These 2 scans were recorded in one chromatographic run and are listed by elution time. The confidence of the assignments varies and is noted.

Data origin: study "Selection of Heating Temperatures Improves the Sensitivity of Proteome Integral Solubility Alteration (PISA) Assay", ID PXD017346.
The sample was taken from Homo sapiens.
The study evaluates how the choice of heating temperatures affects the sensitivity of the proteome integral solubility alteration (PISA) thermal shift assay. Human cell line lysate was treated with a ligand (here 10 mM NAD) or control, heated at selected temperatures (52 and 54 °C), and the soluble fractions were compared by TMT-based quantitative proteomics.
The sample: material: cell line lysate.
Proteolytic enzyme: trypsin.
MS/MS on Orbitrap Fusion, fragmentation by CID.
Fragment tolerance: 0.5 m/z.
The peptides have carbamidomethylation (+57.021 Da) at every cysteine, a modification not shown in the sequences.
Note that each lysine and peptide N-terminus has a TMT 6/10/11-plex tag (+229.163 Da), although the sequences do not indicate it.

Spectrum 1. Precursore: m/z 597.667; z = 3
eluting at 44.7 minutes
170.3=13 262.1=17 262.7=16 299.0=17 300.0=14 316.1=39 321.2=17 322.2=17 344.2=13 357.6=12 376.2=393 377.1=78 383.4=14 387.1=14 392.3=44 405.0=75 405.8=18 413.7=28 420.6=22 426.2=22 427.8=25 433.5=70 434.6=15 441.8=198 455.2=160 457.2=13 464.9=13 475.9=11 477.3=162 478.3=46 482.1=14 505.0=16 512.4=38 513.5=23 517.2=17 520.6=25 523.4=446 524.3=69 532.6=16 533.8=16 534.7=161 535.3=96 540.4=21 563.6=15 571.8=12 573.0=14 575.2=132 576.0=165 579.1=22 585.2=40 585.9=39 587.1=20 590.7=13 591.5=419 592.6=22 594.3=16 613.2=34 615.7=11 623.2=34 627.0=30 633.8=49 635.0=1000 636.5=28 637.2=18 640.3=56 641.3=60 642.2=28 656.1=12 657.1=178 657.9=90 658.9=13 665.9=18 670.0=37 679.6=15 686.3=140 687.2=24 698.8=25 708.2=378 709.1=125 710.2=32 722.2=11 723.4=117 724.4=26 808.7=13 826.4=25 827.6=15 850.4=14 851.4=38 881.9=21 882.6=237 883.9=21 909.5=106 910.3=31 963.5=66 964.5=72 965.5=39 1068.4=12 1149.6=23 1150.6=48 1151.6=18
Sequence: none found

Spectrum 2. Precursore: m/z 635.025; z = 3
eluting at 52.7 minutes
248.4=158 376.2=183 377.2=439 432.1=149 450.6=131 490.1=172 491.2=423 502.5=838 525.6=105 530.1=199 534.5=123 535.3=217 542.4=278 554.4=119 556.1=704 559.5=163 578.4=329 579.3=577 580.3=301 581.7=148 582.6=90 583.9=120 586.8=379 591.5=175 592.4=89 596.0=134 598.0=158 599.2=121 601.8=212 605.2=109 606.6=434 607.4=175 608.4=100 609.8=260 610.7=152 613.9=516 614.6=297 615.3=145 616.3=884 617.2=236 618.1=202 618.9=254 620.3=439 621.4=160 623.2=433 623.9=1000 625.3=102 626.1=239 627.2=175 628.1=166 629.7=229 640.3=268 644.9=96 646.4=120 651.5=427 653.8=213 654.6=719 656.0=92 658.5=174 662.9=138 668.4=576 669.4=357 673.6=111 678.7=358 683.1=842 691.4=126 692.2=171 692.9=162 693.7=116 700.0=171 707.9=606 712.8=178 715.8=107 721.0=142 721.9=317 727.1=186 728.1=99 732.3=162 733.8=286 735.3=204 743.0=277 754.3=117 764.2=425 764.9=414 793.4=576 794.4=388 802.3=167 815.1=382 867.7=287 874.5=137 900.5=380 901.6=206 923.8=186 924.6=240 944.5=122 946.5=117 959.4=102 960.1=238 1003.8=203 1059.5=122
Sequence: no confident match